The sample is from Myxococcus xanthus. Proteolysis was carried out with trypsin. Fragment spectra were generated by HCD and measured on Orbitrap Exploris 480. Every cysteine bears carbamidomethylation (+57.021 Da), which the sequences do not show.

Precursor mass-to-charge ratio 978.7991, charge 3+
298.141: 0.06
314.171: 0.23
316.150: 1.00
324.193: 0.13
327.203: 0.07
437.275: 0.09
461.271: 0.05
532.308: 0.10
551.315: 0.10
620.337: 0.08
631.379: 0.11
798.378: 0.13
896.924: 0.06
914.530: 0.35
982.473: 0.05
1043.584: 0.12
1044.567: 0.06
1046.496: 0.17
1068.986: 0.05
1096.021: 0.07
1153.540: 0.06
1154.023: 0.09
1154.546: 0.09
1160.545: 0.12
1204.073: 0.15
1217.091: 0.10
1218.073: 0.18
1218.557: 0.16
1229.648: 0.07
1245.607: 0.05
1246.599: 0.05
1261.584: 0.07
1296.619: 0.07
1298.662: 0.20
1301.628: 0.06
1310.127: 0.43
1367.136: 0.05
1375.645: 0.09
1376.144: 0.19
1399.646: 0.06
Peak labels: y3 at 316.150; y22++ at 1204.073; y23++ at 1261.584; y25++ at 1375.645; b3 at 314.171; b20++ at 1096.021; b21++ at 1160.545; b22++ at 1217.091; b23++ at 1245.607; b24++ at 1310.127; y3-H2O at 298.141; y25-NH3++ at 1367.136; b24-NH3++ at 1301.628; y25++ iso1 at 1376.144
Ranking: {"AIEVDPTEAEAHRDAALCQLELGEPEA": "90%"}
Mods: only the fixed ones
Chemical formula: C123H196N34O47S
Mass error: +1.4 ppm
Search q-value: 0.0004
Termini: one end was not made by the enzyme
Stretches of unproven order: A1-I2, P6-L20, P25-A27